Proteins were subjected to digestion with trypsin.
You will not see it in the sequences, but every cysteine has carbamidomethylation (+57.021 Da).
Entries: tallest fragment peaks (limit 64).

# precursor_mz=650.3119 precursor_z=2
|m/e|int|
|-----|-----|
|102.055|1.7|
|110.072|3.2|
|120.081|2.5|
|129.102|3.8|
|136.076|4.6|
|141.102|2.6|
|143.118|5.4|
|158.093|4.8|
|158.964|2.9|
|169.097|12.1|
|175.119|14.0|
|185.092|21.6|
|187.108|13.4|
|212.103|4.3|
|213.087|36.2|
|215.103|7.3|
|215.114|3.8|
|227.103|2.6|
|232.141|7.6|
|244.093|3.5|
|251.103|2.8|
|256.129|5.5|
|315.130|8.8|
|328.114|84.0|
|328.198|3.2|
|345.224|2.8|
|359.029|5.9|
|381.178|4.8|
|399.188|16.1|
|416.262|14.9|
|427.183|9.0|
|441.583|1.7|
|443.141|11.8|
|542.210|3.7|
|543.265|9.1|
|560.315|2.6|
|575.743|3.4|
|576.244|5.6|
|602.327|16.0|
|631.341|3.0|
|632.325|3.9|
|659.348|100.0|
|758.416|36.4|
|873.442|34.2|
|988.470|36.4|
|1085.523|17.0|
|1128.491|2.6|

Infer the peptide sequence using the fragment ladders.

In neutral form, the 2+ precursor at m/z 650.3119 has a mass of 1298.609 Da.

y ions read from the C-terminal end; the starting point is water plus a proton (19.018):
y1 175.119: +156.101 = R
y2 232.141: +57.022 = G
y3 345.224: +113.083 = L/I
y4 416.262: +71.038 = A
y ion 602.327: +186.065 = a gap consistent with W, or A + D, or E + G
y ion 659.348: +57.021 = G
y ion 758.416: +99.068 = V
y ion 873.442: +115.026 = D
y ion 988.470: +115.028 = D
y ion 1085.523: +97.053 = P
MH+ minus the last y ion: 214.09 = a gap consistent with D + V

Start at 1.007 (a proton) and follow the b series from the N-terminus:
b2 215.103: +214.096 = a gap consistent with D + V
b4 427.183: +212.080 = a gap consistent with D + P
b5 542.210: +115.027 = D

Combined: <214.096>PDDVG<186.065>ALGR. These steps give only the mass of each gap. Mass does not tell L from I, so L stands for either.

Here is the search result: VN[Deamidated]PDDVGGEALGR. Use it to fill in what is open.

- VN[Deamidated]: calculated 214.095, observed 214.096
- GE: calculated 186.064, observed 186.065
Its calculated mass is 1298.610 Da, and the precursor gives 1298.609.

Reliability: confident
Assignments: 175.119 -> y1; 232.141 -> y2; 345.224 -> y3; 416.262 -> y4; 602.327 -> y6; 659.348 -> y7; 758.416 -> y8; 873.442 -> y9; 988.470 -> y10; 1085.523 -> y11; 543.265 -> y11^2; 215.103 -> b2; 427.183 -> b4; 542.210 -> b5; 158.093 -> y1-17; 215.114 -> y2-17; 328.198 -> y3-17; 187.108 -> a2; 399.188 -> a4; 185.092 -> internal N[Deamidated]P-28; 213.087 -> internal N[Deamidated]P; 244.093 -> internal GGE; 315.130 -> internal GGEA; 328.114 -> internal N[Deamidated]PD; 443.141 -> internal N[Deamidated]PDD; 102.055 -> imm(E)